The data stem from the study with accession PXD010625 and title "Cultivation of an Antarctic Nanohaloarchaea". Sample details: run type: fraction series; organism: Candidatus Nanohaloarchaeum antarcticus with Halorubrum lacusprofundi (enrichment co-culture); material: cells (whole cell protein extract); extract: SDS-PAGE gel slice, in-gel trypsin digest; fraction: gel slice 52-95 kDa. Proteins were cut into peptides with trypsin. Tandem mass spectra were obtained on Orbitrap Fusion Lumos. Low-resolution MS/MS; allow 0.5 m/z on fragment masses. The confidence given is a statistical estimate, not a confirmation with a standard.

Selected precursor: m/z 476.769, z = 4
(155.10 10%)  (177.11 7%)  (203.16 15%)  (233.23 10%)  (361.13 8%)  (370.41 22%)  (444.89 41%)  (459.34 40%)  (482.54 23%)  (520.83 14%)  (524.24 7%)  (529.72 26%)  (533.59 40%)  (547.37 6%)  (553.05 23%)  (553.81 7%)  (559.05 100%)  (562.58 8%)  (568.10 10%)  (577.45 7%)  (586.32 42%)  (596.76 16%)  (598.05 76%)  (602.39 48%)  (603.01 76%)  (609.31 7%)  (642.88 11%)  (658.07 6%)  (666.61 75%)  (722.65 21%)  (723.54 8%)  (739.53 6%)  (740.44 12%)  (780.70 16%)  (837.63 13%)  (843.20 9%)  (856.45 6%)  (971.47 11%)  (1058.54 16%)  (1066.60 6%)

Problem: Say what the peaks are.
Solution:
  739.53 y6+
  370.41 y6++
  533.59 y10++
  598.05 y11++ +E
  666.61 y12++ +H
  444.89 y12+++
  482.54 y13+++ +L
  780.70 y14++ +D
  520.83 y14+++
  837.63 y15++ +N
  559.05 y15+++
  602.39 y16+++ +M
  1066.60 b10+
  577.45 b16+++
  856.45 b16-H2O++
  203.16 a2+

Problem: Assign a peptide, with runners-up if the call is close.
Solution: VMNDLHEIGGVPVVLRR 99%

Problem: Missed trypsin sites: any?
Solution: Yes; the enzyme missed 1, after R16.

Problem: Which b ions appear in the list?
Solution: b10 and b16.

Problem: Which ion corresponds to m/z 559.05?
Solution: The signal at m/z 559.05 corresponds to y15+++, namely the last 15 residues (NDLHEIGGVPVVLRR), charge 3+.

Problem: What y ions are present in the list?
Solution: y6, y10, y11, y12, y13, y14, y15 and y16.